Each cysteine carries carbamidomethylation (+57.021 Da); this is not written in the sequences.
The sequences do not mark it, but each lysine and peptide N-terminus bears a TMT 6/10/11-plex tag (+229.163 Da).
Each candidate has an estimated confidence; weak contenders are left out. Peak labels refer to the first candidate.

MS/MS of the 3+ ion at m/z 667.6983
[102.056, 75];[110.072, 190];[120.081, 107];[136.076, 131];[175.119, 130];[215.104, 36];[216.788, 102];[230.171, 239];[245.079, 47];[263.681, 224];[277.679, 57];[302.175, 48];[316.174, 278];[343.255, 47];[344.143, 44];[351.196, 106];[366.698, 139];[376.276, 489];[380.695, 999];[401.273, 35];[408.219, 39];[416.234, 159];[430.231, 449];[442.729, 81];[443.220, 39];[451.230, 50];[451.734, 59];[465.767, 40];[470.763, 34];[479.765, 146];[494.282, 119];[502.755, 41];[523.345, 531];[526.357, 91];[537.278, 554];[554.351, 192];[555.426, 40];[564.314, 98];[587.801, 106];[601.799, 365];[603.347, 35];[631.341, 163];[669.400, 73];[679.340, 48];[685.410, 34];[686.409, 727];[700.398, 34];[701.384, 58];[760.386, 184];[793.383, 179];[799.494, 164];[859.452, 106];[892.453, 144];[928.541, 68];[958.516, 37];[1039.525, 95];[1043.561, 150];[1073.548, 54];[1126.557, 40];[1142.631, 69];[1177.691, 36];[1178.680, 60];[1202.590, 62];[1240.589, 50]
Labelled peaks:
376.276 → y1 +K
523.345 → y2 +F
686.409 → y3 +Y
799.494 → y4 +I
928.541 → y5 +E
1043.561 → y6 +D
1142.631 → y7 +V
494.282 → b2 +TY
631.341 → b3 +H
316.174 → b3++
760.386 → b4 +E
380.695 → b4++
859.452 → b5 +V
430.231 → b5++
958.516 → b6 +V
479.765 → b6++
1073.548 → b7 +D
537.278 → b7++
1202.590 → b8 +E
601.799 → b8++
470.763 → b6-H2O++
603.347 → a3
215.104 → internal VD
245.079 → internal DE
344.143 → internal VDE
102.056 → immonium E
110.072 → immonium H
120.081 → immonium F
136.076 → immonium Y
230.171 → tag ion
Best candidate: TYHEVVDEIYFK (confidence 99%)
Modifications: only the fixed ones
Elemental formula: C89[13C]8H143N17[15N]2O26
Protein's organism: Rattus norvegicus
Residues whose order the peaks leave open: T1-Y2

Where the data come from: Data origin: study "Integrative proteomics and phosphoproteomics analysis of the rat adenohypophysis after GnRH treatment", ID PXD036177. The sample originates from Rattus norvegicus. Recorded for this sample: material: adenohypophysis; multiplexed conditions: negative control and GnRH (gonadorelin) treated. Peptides were produced with trypsin as the protease. Run on Q Exactive HF, fragmented with HCD.